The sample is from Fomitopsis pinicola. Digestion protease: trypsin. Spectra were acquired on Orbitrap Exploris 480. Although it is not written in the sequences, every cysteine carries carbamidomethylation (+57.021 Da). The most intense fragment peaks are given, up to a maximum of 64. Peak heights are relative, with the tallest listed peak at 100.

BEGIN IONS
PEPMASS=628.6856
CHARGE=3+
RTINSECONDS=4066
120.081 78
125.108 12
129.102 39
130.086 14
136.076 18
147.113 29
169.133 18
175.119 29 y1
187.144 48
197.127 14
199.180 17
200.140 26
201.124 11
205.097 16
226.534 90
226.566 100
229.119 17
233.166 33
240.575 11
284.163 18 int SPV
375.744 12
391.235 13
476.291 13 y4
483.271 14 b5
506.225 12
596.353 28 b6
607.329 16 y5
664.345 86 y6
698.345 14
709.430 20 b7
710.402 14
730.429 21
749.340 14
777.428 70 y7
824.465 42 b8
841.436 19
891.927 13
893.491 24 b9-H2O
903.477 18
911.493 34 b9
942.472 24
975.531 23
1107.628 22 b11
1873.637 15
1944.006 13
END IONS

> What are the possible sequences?
RPSAAILDSPVIGMTSIR
Conf.: near certain, 99%